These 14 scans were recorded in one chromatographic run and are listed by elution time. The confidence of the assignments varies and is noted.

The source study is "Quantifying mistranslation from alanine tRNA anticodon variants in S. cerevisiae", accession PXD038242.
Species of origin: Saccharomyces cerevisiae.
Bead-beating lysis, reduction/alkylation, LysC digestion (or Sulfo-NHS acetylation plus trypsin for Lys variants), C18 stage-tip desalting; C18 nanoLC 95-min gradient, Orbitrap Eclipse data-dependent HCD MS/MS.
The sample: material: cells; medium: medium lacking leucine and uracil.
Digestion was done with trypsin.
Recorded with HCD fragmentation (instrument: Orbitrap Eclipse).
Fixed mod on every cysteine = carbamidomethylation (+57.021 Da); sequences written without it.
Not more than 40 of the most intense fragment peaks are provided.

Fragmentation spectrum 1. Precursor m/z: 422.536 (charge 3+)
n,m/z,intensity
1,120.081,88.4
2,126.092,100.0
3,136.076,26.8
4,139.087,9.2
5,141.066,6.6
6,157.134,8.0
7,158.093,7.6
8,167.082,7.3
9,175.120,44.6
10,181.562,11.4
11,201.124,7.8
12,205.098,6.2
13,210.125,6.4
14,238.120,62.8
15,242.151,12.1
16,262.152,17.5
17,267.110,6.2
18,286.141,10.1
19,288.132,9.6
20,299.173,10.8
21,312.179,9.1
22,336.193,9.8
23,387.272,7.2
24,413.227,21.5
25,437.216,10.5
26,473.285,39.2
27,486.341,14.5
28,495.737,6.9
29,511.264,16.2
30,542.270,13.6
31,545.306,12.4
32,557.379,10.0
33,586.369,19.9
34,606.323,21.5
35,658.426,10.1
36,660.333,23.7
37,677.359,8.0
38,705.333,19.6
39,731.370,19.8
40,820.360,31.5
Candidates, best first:
- FGAK[+42.0106]DYETHR (99%)
Identified fragments: {"y1+ +R": 175.120, "y2+ +H": 312.179, "y3+ +T": 413.227, "y4+ +E": 542.270, "y5+ +Y": 705.333, "y6+ +D": 820.360, "y7++ +K[+42.0106]": 495.737, "b2+ +FG": 205.098, "y1-NH3+": 158.093, "internal GAK[+42.0106]": 299.173, "Imm-F": 120.081, "Imm-K(ac)-NH3": 126.092, "Imm-Y": 136.076}

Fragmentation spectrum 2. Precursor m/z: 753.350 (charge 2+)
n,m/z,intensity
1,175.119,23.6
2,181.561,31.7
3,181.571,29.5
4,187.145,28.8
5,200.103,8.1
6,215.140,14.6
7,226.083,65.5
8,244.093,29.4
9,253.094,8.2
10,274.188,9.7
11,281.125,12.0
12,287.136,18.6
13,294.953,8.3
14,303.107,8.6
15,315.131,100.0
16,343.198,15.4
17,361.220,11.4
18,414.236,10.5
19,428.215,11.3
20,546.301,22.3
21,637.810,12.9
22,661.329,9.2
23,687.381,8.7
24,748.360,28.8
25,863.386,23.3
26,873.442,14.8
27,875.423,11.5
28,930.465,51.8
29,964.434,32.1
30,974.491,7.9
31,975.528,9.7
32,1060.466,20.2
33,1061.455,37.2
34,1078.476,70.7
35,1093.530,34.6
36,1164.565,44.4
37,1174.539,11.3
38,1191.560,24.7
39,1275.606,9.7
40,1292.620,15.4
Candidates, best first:
- [+42.0106]-SNALNTDSDNASVR (90%)
Identified fragments: {"y1+ +R": 175.119, "y2+ +V": 274.188, "y3+ +S": 361.220, "y5+ +NA": 546.301, "y6+ +D": 661.329, "y7+ +S": 748.360, "y8+ +D": 863.386, "y9+ +T": 964.434, "y10+ +N": 1078.476, "y11+ +L": 1191.560, "b2+ +[+42.0106]-SN": 244.093, "b3+ +A": 315.131, "b4+ +L": 428.215, "y10-H2O+": 1060.466, "y10-NH3+": 1061.455, "y11-NH3+": 1174.539, "b2-H2O+": 226.083, "a3+": 287.136}

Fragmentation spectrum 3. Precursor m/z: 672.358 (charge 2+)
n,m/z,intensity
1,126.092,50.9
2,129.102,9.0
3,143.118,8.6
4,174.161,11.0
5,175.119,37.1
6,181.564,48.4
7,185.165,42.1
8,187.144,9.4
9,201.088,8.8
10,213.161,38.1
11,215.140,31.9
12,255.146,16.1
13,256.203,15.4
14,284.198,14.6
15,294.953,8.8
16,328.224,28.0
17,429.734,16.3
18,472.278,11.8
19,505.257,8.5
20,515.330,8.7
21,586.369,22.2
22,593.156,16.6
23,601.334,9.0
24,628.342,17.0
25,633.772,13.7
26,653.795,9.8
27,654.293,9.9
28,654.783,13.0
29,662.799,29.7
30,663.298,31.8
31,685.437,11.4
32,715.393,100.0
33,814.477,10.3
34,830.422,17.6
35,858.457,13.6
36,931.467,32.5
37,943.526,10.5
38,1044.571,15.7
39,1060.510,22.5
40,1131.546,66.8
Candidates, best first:
- IVAETDPICK[+42.0106]R (99%)
Identified fragments: {"y1+ +R": 175.119, "y3+ +CK[+42.0106]": 505.257, "y5+ +PI": 715.393, "y6+ +D": 830.422, "y7+ +T": 931.467, "y8+ +E": 1060.510, "y9+ +A": 1131.546, "b2+ +IV": 213.161, "b3+ +A": 284.198, "a2+": 185.165, "a3+": 256.203, "internal AE": 201.088, "Imm-K(ac)-NH3": 126.092, "Imm-K(ac)": 143.118}

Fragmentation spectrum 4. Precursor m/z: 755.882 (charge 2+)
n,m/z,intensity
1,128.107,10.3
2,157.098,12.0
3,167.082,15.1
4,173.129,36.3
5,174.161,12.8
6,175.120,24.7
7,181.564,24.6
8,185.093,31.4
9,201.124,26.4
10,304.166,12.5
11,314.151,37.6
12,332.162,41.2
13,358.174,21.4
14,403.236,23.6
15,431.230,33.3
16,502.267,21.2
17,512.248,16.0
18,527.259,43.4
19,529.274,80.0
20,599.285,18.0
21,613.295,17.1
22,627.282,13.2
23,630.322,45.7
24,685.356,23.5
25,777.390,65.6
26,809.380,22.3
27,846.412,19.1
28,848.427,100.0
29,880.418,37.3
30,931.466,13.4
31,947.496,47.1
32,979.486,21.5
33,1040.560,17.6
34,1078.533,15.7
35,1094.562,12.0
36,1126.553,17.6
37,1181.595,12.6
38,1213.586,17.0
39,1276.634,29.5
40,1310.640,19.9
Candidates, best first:
- VTPSFVAFTQEER (75%)
- none of these (25%)
Identified fragments: {"y1+ +R": 175.120, "y6+": 809.380, "y7+ +A": 880.418, "y8+ +V": 979.486, "y9+ +F": 1126.553, "y10+ +S": 1213.586, "y11+ +P": 1310.640, "b2+ +VT": 201.124, "a2+": 173.129, "internal PSF-H2O": 314.151, "internal PSF": 332.162, "internal PSFV": 431.230, "internal PSFVA": 502.267}

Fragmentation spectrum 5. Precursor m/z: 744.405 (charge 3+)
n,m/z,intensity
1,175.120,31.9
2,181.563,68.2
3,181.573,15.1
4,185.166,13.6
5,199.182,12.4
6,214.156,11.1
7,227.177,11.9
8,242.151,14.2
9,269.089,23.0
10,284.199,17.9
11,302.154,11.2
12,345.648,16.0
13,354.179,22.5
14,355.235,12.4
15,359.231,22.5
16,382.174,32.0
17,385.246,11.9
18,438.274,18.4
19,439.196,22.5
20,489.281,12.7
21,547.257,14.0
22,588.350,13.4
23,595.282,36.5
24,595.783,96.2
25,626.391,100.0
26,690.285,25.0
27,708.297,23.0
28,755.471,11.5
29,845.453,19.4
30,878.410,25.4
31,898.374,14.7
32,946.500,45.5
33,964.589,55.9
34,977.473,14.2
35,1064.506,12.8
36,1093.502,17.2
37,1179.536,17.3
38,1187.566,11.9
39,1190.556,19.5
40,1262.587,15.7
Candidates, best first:
- LK[+42.0106]TSK[+42.0106]LSQDSLTEQVNSLR (40%)
- none of these (60%)
Identified fragments: {"y1+ +R": 175.120, "y4+ +NSL": 489.281, "y5+ +V": 588.350, "y7+ +EQ": 845.453, "y8+ +T": 946.500, "b2+ +LK[+42.0106]": 284.199, "b3+ +T": 385.246, "b6+ +SK[+42.0106]L": 755.471}

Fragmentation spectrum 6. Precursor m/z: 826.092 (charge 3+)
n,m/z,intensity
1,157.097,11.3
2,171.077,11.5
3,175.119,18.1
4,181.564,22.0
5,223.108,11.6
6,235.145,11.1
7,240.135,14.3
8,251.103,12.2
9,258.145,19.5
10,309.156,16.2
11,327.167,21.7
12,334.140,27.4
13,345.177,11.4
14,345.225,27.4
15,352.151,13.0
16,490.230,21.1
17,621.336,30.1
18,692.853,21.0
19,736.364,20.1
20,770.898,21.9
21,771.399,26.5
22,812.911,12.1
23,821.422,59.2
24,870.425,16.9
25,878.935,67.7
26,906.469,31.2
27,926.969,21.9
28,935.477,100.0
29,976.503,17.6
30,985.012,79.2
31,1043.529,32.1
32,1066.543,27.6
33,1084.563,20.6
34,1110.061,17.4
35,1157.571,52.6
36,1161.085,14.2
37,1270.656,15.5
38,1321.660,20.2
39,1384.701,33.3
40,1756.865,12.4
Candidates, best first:
- GVTSYVIDTGVNINHK[+42.0106]DFEK[+42.0106]R (90%)
Identified fragments: {"y1+ +R": 175.119, "y2+ +K[+42.0106]": 345.225, "y4+ +FE": 621.336, "y5+ +D": 736.364, "y6+ +K[+42.0106]": 906.469, "y7+ +H": 1043.529, "y8+ +N": 1157.571, "y9+ +I": 1270.656, "y10+ +N": 1384.701, "y10++": 692.853, "y12++ +GV": 770.898, "y13++ +T": 821.422, "y14+ +D": 1756.865, "y14++": 878.935, "y15++ +I": 935.477, "y16++ +V": 985.012, "y17++ +Y": 1066.543, "y18++ +S": 1110.061, "b2+ +GV": 157.097, "b3+ +T": 258.145, "b4+ +S": 345.177, "y13-NH3++": 812.911, "y14-NH3++": 870.425, "y15-NH3++": 926.969, "y16-NH3++": 976.503, "b3-H2O+": 240.135, "b4-H2O+": 327.167, "b5-H2O+": 490.230, "internal SY-CO": 223.108, "internal SY": 251.103, "internal TSY-H2O": 334.140, "internal TSY": 352.151, "y12++ iso1": 771.399}

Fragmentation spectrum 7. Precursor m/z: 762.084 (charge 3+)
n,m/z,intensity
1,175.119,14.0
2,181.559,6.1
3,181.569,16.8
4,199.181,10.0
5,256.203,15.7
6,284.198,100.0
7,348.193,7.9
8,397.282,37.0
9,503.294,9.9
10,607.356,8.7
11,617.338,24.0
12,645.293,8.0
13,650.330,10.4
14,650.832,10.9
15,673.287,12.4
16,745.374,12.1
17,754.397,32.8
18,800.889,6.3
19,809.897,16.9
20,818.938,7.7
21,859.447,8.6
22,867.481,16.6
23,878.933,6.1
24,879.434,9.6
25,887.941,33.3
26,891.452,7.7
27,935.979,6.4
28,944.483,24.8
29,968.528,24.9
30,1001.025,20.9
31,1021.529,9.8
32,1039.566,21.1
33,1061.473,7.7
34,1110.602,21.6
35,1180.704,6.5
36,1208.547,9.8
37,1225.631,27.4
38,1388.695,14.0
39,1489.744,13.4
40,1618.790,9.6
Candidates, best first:
- IK[+42.0106]IIGVETYDAATLHNSLQR (99%)
Identified fragments: {"y1+ +R": 175.119, "y4+ +SLQ": 503.294, "y5+ +N": 617.338, "y6+ +H": 754.397, "y7+ +L": 867.481, "y8+ +T": 968.528, "y9+ +A": 1039.566, "y10+ +A": 1110.602, "y11+ +D": 1225.631, "y12+ +Y": 1388.695, "y13+ +T": 1489.744, "y13++": 745.374, "y14+ +E": 1618.790, "y14++": 809.897, "y16++ +GV": 887.941, "y17++ +I": 944.483, "y18++ +I": 1001.025, "b2+ +IK[+42.0106]": 284.198, "b3+ +I": 397.282, "y14-H2O++": 800.889, "y16-H2O++": 878.933, "y16-NH3++": 879.434, "y17-NH3++": 935.979, "a2+": 256.203}

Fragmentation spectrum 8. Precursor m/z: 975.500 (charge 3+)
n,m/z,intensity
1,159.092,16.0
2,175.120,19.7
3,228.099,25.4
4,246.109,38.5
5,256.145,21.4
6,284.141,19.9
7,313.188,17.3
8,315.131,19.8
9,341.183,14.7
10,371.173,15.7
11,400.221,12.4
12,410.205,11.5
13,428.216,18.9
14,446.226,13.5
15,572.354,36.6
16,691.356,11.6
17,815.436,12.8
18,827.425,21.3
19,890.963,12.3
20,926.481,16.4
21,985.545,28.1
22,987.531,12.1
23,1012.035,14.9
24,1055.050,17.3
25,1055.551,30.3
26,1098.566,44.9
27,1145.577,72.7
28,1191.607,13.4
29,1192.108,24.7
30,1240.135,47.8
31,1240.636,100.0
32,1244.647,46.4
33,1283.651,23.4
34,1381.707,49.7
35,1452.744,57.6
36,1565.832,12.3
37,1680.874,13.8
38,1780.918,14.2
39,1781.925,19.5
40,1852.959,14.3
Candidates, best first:
- SGTISPWSSK[+42.0106]ATNIAHVCGLQDK[+42.0106]VQR (90%)
Identified fragments: {"y1+ +R": 175.120, "y4+ +K[+42.0106]VQ": 572.354, "y6+ +QD": 815.436, "y8+ +GL": 985.545, "y9+ +C": 1145.577, "y10+ +V": 1244.647, "y11+ +H": 1381.707, "y11++": 691.356, "y12+ +A": 1452.744, "y13+ +I": 1565.832, "y15+ +TN": 1780.918, "y15++": 890.963, "y16++ +A": 926.481, "y18++ +SK[+42.0106]": 1055.050, "y19++ +S": 1098.566, "y20++ +W": 1191.607, "y21++ +P": 1240.135, "y22++ +S": 1283.651, "b3+ +SGT": 246.109, "b5+ +IS": 446.226, "b3-H2O+": 228.099, "b4-H2O+": 341.183, "b5-H2O+": 428.216, "internal PW-CO": 256.145, "internal PW": 284.141, "internal SPW": 371.173, "internal ATNI": 400.221, "Imm-W": 159.092, "y18++ iso1": 1055.551, "y20++ iso1": 1192.108, "y21++ iso1": 1240.636, "y15+ iso1": 1781.925}

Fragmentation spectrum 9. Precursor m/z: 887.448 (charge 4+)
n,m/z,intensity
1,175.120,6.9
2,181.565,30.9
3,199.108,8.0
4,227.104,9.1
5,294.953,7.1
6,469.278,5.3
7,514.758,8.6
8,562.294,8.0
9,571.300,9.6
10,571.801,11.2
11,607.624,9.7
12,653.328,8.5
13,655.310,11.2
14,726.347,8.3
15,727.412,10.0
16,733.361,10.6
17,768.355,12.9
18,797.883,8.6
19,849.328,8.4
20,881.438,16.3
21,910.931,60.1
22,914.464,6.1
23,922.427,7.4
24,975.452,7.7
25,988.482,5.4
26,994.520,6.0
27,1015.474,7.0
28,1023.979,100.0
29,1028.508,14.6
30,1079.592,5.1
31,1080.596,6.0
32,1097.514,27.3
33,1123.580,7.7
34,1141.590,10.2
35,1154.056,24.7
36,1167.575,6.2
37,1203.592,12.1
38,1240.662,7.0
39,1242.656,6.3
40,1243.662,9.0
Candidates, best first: no confident match

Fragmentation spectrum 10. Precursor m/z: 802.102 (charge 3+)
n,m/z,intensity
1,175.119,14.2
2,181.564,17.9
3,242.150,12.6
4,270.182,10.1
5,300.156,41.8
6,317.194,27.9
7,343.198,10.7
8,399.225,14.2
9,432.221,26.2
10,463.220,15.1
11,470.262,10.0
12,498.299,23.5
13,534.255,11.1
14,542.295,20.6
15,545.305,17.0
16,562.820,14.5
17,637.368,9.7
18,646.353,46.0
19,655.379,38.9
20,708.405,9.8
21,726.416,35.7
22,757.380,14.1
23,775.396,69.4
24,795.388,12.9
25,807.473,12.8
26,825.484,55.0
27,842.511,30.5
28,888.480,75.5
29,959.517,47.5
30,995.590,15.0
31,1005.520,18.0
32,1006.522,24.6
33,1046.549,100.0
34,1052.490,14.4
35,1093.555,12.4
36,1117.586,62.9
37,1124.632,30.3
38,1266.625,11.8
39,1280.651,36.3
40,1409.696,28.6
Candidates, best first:
- [+42.0106]-KATAQIAVK[+42.0106]EYASALETLDAAR (45%)
- K[+42.0106]ATAQIAVK[+42.0106]EYASALETLDAAR (35%)
- none of these (20%)
The fragments leave the site open.
Identified fragments (top candidate): {"y1+ +R": 175.119, "y3+ +AA": 317.194, "y4+ +D": 432.221, "y5+ +L": 545.305, "y6+ +T": 646.353, "y7+ +E": 775.396, "y8+ +L": 888.480, "y9+ +A": 959.517, "y10+ +S": 1046.549, "y11+ +A": 1117.586, "y12+ +Y": 1280.651, "y13+ +E": 1409.696, "b2+ +[+42.0106]-KA": 242.150, "b3+ +T": 343.198, "b5+ +AQ": 542.295, "b6+ +I": 655.379, "b7+ +A": 726.416, "b8+ +V": 825.484, "b9+ +K[+42.0106]": 995.590, "b9++": 498.299, "b10+ +E": 1124.632, "b10++": 562.820, "y7-H2O+": 757.380, "b6-H2O+": 637.368, "b7-H2O+": 708.405, "b8-H2O+": 807.473, "internal VK[+42.0106]": 270.182, "internal K[+42.0106]E": 300.156, "internal VK[+42.0106]E": 399.225, "internal K[+42.0106]EY": 463.220, "internal AVK[+42.0106]E": 470.262, "internal K[+42.0106]EYA": 534.255}

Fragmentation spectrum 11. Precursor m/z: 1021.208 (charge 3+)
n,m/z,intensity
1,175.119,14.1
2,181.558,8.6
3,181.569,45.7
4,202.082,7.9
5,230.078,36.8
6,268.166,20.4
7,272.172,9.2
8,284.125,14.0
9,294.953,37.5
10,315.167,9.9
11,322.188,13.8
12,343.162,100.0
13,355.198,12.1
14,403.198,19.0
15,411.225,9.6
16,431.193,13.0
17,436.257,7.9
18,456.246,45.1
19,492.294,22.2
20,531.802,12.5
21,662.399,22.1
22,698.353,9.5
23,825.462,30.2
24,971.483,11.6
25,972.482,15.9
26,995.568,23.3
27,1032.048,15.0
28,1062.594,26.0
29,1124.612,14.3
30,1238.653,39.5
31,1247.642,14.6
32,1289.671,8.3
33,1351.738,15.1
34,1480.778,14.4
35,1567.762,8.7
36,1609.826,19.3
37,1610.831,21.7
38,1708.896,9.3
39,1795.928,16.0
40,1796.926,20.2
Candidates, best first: unknown

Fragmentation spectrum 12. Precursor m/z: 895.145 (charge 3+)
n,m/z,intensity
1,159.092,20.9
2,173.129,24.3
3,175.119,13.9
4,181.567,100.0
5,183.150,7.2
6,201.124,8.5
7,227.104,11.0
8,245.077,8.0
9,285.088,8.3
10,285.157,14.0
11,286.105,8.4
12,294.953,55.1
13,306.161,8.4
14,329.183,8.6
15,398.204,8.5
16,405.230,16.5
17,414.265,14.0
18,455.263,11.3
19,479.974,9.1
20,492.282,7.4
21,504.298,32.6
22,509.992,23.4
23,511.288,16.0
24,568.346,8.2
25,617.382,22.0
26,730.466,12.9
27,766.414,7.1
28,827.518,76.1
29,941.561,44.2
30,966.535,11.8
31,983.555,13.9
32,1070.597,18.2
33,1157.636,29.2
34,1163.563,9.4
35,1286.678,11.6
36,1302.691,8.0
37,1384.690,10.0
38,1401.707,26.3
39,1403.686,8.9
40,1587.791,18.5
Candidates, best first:
- SIQSLK[+42.0106]NK[+42.0106]LWDESENPLIVVMR (90%)
Identified fragments: {"y1+ +R": 175.119, "y2+ +M": 306.161, "y3+ +V": 405.230, "y4+ +V": 504.298, "y5+ +I": 617.382, "y6+ +L": 730.466, "y7+ +P": 827.518, "y7++": 414.265, "y8+ +N": 941.561, "y9+ +E": 1070.597, "y10+ +S": 1157.636, "y11+ +E": 1286.678, "y12+ +D": 1401.707, "y13+ +W": 1587.791, "b2+ +SI": 201.124, "b3+ +Q": 329.183, "b8+": 983.555, "b8++": 492.282, "y12-NH3+": 1384.690, "b4-H2O+": 398.204, "b5-H2O+": 511.288, "b8-NH3+": 966.535, "a2+": 173.129, "internal DE": 245.077, "internal K[+42.0106]N": 285.157, "internal K[+42.0106]NK[+42.0106]": 455.263, "internal LK[+42.0106]NK[+42.0106]": 568.346, "Imm-W": 159.092}

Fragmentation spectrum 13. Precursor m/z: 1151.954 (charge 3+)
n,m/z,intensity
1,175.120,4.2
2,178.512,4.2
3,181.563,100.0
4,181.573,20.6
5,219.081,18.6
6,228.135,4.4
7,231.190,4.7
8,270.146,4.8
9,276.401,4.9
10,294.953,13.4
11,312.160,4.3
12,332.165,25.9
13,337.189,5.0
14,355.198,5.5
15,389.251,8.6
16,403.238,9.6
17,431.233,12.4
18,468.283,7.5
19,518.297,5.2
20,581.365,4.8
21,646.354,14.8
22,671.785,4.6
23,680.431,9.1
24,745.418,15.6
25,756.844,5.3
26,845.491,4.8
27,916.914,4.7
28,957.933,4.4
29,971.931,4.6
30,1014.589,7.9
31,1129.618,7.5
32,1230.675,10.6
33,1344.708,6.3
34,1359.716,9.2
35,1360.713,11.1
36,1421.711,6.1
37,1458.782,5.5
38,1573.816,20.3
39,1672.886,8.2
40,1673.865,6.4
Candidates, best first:
- AM[+15.9949]LVPSK[+42.0106]ILVLDEATAAVDVETDK[+42.0106]VVQETIR (85%)
- none of these (15%)
Identified fragments: {"y1+ +R": 175.120, "y3+ +TI": 389.251, "y4+ +E": 518.297, "y5+ +Q": 646.354, "y6+ +V": 745.418, "y8+ +K[+42.0106]V": 1014.589, "y9+ +D": 1129.618, "y10+ +T": 1230.675, "y11+ +E": 1359.716, "y12+ +V": 1458.782, "y13+ +D": 1573.816, "y14+ +V": 1672.886, "b2+ +AM[+15.9949]": 219.081, "b3+ +L": 332.165, "b4+ +V": 431.233, "a4+": 403.238, "internal VQ": 228.135, "internal PSK[+42.0106]-H2O": 337.189, "internal PSK[+42.0106]": 355.198, "internal PSK[+42.0106]I": 468.283, "internal PSK[+42.0106]IL": 581.365, "internal PSK[+42.0106]ILV": 680.431, "y11+ iso1": 1360.713}

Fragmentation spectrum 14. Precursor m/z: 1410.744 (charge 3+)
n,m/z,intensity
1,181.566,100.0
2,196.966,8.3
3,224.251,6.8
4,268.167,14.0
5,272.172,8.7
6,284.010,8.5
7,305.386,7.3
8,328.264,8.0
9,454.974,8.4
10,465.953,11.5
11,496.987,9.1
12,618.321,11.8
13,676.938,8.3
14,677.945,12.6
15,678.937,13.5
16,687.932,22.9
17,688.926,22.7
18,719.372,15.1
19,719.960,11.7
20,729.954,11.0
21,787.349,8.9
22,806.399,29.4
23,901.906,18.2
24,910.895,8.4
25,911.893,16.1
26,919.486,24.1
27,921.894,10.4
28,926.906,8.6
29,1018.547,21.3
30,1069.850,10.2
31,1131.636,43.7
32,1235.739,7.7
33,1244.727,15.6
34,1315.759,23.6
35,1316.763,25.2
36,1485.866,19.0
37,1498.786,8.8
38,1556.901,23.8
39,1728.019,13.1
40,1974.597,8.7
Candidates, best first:
- NCTPK[+42.0106]PTSTTETVAASAVAAVFEQK[+42.0106]AK[+42.0106]AIIVLSTSGTTPR (35%)
- none of these (65%)
Identified fragments: {"y2+ +PR": 272.172, "y6+": 618.321, "y7+ +T": 719.372, "y8+ +S": 806.399, "y9+ +L": 919.486, "y10+ +V": 1018.547, "y11+ +I": 1131.636, "y12+ +I": 1244.727, "y13+ +A": 1315.759, "y14+ +K[+42.0106]": 1485.866, "y15+ +A": 1556.901, "y13+ iso1": 1316.763}